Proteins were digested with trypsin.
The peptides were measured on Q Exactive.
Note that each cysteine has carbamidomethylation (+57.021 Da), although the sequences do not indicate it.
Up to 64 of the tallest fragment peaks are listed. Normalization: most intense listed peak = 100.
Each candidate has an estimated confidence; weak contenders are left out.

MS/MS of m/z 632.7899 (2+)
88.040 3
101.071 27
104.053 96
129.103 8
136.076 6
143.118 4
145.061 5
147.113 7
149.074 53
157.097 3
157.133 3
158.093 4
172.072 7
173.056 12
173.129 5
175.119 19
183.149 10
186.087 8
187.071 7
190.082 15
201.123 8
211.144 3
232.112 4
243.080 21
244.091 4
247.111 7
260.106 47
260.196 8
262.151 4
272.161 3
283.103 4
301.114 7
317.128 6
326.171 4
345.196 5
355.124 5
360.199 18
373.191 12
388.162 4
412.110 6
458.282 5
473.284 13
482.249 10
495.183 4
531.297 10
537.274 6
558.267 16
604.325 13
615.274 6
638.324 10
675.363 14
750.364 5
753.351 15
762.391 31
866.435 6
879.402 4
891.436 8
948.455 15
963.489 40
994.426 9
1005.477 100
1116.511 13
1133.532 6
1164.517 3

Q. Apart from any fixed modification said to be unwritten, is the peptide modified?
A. No.

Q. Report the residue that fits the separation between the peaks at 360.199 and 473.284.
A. Gap 113.085: leucine or isoleucine (L/I), residue mass 113.084.

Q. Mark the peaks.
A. 1005.477: y10; 104.053: immonium M; 260.106: b2; 762.391: y7; 101.071: immonium Q; 243.080: b2-NH3; 175.119: y1; 360.199: y3; 558.267: y11-H2O++; 948.455: y9; 675.363: y6; 1116.511: y11-NH3; 604.325: y5; 473.284: y4; 373.191: y7-NH3++; 891.436: y8; 186.087: int. QG; 187.071: int. GE; 317.128: b3; 1133.532: y11; 158.093: y1-NH3; 244.091: int. GGE; 232.112: a2

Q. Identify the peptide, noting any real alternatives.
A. MQGGESAMLGQR, probability 99%